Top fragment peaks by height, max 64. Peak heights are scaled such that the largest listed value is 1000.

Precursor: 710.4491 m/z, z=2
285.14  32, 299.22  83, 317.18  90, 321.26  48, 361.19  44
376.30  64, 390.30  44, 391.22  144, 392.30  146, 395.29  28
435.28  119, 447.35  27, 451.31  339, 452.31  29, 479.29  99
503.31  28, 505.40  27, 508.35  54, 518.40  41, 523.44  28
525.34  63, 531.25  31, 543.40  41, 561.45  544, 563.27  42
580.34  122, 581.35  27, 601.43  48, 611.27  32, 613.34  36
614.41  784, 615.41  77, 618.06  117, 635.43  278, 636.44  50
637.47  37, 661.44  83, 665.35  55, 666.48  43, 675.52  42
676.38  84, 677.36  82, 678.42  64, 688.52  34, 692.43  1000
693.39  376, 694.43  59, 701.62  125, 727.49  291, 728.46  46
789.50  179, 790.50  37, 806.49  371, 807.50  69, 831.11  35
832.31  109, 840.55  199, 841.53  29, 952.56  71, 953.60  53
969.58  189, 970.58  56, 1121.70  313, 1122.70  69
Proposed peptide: NALPALLIYK[+304.2071] (prob. 0.99)
Mods: a TMTpro tag on K10; Calculated monoisotopic mass: 1418.8822 Da; Explained intensity: 54%; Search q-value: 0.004; Protein: Phosducin-like protein (PDCL, Q13371); Location: 231-240; Taxon: Homo sapiens; Neutral mass: 1418.884 Da; Order not fixed by the main ion series: N1-A2, P4-L6
Matched peaks: 451.31 = y1, 614.41 = y2, 727.49 = y3, 840.55 = y4, 1121.70 = y7, 561.45 = y7^2, 618.06 = y8^2, 299.22 = b3, 580.34 = b6, 806.49 = b8, 969.58 = b9, 563.27 = b6-NH3, 676.38 = b7-NH3, 789.50 = b8-NH3, 952.56 = b9-NH3, 701.62 = p-H2O^2, 452.31 = y1 M+1, 581.35 = b6 M+1, 615.41 = y2 M+1, 728.46 = y3 M+1, 790.50 = b8-NH3 M+1, 807.50 = b8 M+1, 841.53 = y4 M+1, 970.58 = b9 M+1, 1122.70 = y7 M+1

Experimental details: The specimen is from Homo sapiens. Sample details: strain: HEK293; material: streptavidin pulldown of cell lysate; extract: biotinylated proteins (BASU proximity labelling, streptavidin enrichment); mixed conditions: ZIKV sfRNA-BoxB or control RNA motif, Zika virus or mock infection. Protein digestion was performed with trypsin. Setup: Q Exactive HF, CID. Fragments were measured at unit resolution, so match them within 0.5 m/z.